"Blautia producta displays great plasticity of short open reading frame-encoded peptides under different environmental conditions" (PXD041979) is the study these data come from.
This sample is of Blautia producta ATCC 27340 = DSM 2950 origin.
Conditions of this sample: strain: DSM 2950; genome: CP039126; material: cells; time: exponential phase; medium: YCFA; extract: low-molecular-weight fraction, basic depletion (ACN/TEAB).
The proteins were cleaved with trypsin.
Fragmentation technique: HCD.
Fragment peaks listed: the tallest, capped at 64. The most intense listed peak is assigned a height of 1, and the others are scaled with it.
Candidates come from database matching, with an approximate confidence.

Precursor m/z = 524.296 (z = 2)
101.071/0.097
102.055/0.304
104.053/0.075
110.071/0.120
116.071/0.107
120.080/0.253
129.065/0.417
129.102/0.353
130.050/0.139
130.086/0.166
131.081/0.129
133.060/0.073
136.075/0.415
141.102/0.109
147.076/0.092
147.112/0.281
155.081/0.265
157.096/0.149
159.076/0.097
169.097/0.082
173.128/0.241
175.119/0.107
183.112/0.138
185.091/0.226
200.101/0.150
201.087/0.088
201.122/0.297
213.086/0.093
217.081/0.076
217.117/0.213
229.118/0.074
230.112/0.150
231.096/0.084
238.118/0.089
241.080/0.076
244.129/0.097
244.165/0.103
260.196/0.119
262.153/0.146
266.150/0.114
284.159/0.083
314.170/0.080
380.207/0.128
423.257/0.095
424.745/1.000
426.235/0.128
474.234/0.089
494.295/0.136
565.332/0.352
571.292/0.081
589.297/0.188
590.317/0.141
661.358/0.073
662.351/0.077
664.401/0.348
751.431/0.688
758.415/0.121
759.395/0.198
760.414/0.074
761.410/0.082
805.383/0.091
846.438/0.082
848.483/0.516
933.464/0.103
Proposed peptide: AGAPSVAAYIK (0.99)
Chemical formula: C48H78N12O14; Theoretical neutral mass: 1046.5760 Da; Share of listed intensity explained: 55%; Source protein: Thiamine-binding protein (GXM18_06585, A0ABX6J8Q8); Species: Blautia producta; Observed mass: 1046.577 Da; Order taken from the database: A1-G2
Fragment assignments: 424.745 (y_8^2) | 751.431 (y_7) | 848.483 (y_8) | 129.065 (b_2) | 136.075 (immonium Y) | 129.102 (y_1-H2O) | 565.332 (y_5) | 664.401 (y_6) | 147.112 (y_1) | 185.091 (int(PS)) | 589.297 (int(PSVAAY)) | 130.086 (y_1-NH3) | 200.101 (b_3) | 157.096 (int(PS-CO)) | 494.295 (y_4) | 426.235 (int(PSVAA)) | 260.196 (y_2) | 266.150 (int(PSV-H2O)) | 141.102 (int(AP-CO)) | 101.071 (a_2) | 423.257 (y_3) | 284.159 (int(PSV)) | 169.097 (int(AP))